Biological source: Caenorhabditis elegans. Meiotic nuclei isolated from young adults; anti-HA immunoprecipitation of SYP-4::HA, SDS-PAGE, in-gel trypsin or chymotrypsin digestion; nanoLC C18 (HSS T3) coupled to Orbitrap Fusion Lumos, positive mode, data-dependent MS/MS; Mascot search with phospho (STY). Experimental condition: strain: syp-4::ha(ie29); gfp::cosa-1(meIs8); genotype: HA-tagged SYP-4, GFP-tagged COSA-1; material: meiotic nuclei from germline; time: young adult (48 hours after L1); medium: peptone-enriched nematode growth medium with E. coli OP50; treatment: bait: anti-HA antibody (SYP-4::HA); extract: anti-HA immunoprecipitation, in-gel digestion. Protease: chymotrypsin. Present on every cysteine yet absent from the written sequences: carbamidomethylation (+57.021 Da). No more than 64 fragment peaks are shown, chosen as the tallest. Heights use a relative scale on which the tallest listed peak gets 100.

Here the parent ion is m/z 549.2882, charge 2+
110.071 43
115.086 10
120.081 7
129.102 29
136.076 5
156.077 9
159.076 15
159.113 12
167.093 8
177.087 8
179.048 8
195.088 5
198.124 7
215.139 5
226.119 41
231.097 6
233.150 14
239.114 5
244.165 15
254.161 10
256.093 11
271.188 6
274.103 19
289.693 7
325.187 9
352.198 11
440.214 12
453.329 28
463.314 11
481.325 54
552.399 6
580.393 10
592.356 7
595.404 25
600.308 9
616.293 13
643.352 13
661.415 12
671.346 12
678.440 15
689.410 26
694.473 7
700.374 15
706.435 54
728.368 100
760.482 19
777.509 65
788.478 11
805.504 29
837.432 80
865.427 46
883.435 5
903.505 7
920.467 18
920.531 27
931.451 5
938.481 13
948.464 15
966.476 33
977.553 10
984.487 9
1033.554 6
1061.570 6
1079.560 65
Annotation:
110.071	imm H
159.113	a2
215.139	y2-H2O
233.150	y2
352.198	y3-H2O
600.308	b5
643.352	a6
671.346	b6
700.374	a7
728.368	b7
837.432	a8
865.427	b8
938.481	a9
948.464	b9-H2O
966.476	b9
Peptide matches:
#1 SVREQAGHTL 0.99
Calculated mass: 1096.5625 Da
Mass error: -0.6 ppm
Backbone bonds with an ion: 5 of 9
Protein match: SAM50-like protein gop-3 (gop-3, P46576)
Location: 222-231
Protein's organism: Caenorhabditis elegans
Precursor neutral mass: 1096.562 Da